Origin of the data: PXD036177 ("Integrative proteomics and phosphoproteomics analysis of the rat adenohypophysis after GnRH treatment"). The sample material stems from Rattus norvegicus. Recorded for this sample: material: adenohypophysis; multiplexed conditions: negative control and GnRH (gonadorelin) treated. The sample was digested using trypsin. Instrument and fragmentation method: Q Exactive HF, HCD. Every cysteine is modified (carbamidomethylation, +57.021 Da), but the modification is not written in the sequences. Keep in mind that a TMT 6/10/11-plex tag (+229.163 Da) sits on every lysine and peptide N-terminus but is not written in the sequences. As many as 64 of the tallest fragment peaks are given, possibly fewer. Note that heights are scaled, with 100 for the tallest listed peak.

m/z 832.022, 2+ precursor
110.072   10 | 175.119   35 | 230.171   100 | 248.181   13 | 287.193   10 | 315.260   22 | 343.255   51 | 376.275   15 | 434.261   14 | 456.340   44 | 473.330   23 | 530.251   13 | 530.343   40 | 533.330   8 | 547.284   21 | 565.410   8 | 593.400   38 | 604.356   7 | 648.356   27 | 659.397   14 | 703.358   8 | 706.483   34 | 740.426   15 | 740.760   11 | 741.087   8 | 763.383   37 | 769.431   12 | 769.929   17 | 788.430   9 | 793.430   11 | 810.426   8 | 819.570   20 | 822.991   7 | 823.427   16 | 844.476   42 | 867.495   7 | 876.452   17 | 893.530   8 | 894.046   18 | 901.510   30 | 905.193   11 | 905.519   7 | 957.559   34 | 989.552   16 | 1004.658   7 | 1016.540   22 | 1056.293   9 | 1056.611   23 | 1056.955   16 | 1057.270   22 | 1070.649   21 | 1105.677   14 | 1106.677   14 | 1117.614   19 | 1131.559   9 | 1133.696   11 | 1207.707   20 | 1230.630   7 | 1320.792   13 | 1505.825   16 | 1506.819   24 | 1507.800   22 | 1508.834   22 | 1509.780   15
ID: ILHLLGQEGPK
Estimated confidence: 0.99
Other contenders: none
Matched intensity: 43%
Cleavages seen: 9 of 10
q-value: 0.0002
Protein's organism: Rattus norvegicus
Neutral mass: 1662.029 Da
Assigned peaks: 110.07 (imm(H)), 230.17 (cleaved tag), 315.26 (a1), 343.26 (b1), 376.28 (y1), 456.34 (b2), 473.33 (y2), 565.41 (a3), 593.40 (b3), 604.36 (y9++), 659.40 (y4), 706.48 (b4), 819.57 (b5), 844.48 (y6), 957.56 (y7), 1004.66 (b7), 1070.65 (y8), 1133.70 (b8), 1207.71 (y9), 1320.79 (y10)
Further peaks fit a co-eluting peptide: GFVDDIIQPSSTR (2+), giving 175.12 (y1), 434.26 (b2), 533.33 (b3), 547.28 (y5), 648.36 (b4), 763.38 (b5), 788.43 (y7), 901.51 (y8), 989.55 (b7), 1016.54 (y9), 1117.61 (b8), 1230.63 (y11)